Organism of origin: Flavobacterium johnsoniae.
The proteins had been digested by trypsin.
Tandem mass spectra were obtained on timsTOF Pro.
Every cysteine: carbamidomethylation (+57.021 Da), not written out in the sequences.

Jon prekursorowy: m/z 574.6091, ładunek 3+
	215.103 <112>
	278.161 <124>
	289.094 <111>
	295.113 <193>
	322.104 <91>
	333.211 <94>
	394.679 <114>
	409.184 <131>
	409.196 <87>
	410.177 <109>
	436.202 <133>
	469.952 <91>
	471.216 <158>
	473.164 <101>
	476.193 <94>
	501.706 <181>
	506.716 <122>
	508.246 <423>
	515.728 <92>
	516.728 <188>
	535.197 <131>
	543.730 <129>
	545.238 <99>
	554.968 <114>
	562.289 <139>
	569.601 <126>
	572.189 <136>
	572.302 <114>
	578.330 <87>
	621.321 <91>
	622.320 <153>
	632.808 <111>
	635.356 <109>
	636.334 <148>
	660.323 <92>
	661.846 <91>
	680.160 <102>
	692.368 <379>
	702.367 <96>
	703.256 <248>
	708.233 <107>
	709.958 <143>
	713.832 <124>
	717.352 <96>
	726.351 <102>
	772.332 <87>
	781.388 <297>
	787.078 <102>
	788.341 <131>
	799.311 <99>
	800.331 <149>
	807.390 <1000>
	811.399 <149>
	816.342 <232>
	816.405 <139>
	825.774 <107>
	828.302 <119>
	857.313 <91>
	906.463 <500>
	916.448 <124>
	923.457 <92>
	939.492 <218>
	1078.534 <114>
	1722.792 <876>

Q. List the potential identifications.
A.
  CGAYHNIVDAITEMK (prob. 90%)

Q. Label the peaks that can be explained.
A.
ion	m/z
y4	508.246
y5	621.321
y6	692.368
y7	807.390
y8	906.463
y12^2+	717.352
y14^2+	781.388
b3	289.094
b5^2+	295.113
b6	703.256
b7	816.342
b9^2+	515.728
b14^2+	788.341
b7-NH3	799.311
b9-H2O^2+	506.716
b13-H2O^2+	713.832

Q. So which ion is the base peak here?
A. Peak m/z 807.390 -> y7: the last 7 residues (DAITEMK), charge 1+.